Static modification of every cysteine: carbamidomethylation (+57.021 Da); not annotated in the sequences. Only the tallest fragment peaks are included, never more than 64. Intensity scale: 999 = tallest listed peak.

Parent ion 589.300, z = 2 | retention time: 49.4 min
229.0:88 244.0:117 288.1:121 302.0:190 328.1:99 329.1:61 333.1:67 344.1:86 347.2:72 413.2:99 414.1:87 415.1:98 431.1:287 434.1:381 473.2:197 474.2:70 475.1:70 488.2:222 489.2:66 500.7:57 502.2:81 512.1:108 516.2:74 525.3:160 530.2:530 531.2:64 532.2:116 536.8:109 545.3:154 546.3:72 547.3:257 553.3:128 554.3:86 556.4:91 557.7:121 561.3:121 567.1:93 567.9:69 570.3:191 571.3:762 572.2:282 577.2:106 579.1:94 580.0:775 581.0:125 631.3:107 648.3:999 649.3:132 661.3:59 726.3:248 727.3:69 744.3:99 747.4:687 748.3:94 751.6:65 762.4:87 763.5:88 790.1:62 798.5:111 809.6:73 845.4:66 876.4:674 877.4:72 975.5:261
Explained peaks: 333.1 [y3 +EGK]; 434.1 [y4 +T]; 547.3 [y5 +I]; 648.3 [y6 +T]; 747.4 [y7 +V]; 876.4 [y8 +E]; 975.5 [y9 +V]; 488.2 [y9++]; 302.0 [b3 +SDV]; 431.1 [b4 +E]; 530.2 [b5 +V]; 744.3 [b7 +TI]; 845.4 [b8 +T]; 413.2 [b4-H2O]; 512.1 [b5-H2O]; 726.3 [b7-H2O]; 502.2 [a5]; 631.3 [b6 or y6-NH3]; 580.0 [precursor-H2O++]; 531.2 [b5 13C]; 649.3 [y6 13C]; 727.3 [b7-H2O 13C]; 748.3 [y7 13C]; 877.4 [y8 13C]
Proposed peptide: SDVEVTITEGK
Posterior probability: 0.99
PTMs: none
Theoretical neutral mass: 1176.5874 Da
Share of listed intensity explained: 58%
Backbone bonds with an ion: 7 of 10
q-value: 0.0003
Species: Thermaerobacillus caldiproteolyticus

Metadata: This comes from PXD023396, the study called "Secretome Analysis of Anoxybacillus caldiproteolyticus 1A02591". The sample comes from Thermaerobacillus caldiproteolyticus. Sample details: strain: 1A02591; material: culture supernatant (secretome); medium: casein medium (0.3% casein, 0.2% yeast extract, artificial seawater, pH 7.5); time: 12 h growth at 55°C; extract: TCA/acetone precipitated proteins, trypsin digest; genome: JAEILW000000000. Peptides were generated by digestion with trypsin. Measured on LTQ Orbitrap Elite (CID). Fragments were measured at unit resolution, so match them within 0.5 m/z.